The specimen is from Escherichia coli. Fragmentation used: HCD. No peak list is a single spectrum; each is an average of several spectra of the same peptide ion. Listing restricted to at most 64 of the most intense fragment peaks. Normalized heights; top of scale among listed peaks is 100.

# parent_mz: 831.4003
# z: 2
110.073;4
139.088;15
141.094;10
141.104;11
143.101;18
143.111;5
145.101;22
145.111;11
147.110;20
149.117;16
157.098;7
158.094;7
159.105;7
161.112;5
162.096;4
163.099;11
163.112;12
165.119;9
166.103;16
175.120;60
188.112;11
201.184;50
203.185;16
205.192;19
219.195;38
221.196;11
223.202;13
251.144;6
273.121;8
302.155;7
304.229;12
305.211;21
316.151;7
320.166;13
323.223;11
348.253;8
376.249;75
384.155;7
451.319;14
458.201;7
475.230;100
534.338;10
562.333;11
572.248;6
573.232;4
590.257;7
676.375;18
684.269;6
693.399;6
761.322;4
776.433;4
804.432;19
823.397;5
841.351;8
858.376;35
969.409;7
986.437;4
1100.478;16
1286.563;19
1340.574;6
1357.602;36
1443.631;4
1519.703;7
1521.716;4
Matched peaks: 175.120 -> y1 | 475.230 -> y4 | 590.257 -> y5 | 761.322 -> y7 | 858.376 -> y8 | 986.437 -> y9 | 1100.478 -> y10 | 1286.563 -> y11 | 376.249 -> b1 | 562.333 -> b2 | 676.375 -> b3 | 804.432 -> b4 | 158.094 -> y1-17 | 273.121 -> y2-17 | 458.201 -> y4-17 | 572.248 -> y5-18 | 573.232 -> y5-17 | 841.351 -> y8-17 | 969.409 -> y9-17 | 348.253 -> a1 | 534.338 -> a2 | 776.433 -> a4 | 384.155 -> int. PGNN[Deamidated] | 305.211 -> cleaved tag
Top hit: [iTRAQ8plex]-AWNQPGNN[Deamidated]GQDR
Reliability: near certain
Bond coverage: 8 of 11
From protein: Modulator of FtsH protease HflK (hflK, P0ABC7)